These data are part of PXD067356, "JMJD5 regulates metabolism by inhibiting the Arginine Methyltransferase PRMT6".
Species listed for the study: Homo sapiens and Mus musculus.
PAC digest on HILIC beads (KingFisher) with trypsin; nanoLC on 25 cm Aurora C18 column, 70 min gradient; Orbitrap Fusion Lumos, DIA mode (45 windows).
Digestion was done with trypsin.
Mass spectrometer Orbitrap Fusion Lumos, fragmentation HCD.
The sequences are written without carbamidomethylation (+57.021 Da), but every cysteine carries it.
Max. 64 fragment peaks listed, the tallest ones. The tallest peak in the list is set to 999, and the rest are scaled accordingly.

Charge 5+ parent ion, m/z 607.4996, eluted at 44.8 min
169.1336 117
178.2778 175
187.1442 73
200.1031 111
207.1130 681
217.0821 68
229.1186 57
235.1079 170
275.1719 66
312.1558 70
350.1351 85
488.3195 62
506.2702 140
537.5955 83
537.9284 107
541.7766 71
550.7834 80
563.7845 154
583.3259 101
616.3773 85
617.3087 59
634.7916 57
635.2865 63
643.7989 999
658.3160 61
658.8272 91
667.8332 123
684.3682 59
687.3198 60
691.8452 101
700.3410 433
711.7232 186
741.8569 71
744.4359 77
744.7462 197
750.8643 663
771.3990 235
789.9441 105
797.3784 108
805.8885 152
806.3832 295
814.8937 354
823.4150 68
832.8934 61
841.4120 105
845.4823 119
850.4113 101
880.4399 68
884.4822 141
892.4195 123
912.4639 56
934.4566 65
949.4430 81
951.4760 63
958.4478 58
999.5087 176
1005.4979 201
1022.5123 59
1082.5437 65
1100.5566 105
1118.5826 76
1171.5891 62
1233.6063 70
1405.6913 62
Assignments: y5+++ = 200.1031 | a2 = 207.1130 | int DT = 217.0821 | int LD = 229.1186 | b2 = 235.1079 | y2 = 275.1719 | b3 = 350.1351 | y9++ = 506.2702 | y10++ = 563.7845 | b11++ = 617.3087 | y11-H2O++ = 634.7916 | y11-NH3++ = 635.2865 | y11++ = 643.7989 | b12-H2O++ = 658.8272 | b12++ = 667.8332 | y12++ = 700.3410 | y13-H2O++ = 741.8569 | y13++ = 750.8643 | y14-H2O++ = 805.8885 | y14-NH3++ = 806.3832 | y14++ = 814.8937 | y7-H2O = 823.4150 | y15++ = 850.4113 | b8 = 892.4195 | y8 = 912.4639 | y17-H2O++ = 949.4430 | y17++ = 958.4478 | b9 = 1005.4979 | b10 = 1118.5826 | b11 = 1233.6063 | b13 = 1405.6913
Suggested sequence: AYDTVREGILDTAQTICDVASRGHEQK, probability 0.99
Modified residues: only the fixed ones; Elemental formula: C126H205N39O46S; Theoretical neutral mass: 3032.4622 Da; Precursor mass error: -0.2 ppm; Explained intensity: 64%; Cleavages seen: 16 of 26; Protein: Autophagy-related protein 2 homolog A (ATG2A, Q2TAZ0); Position in protein: 1854-1880; Observed mass: 3032.462 Da; Order not fixed by the main ion series: A1-Y2, T4-G8, A20-R22, G23-E25, Q26-K27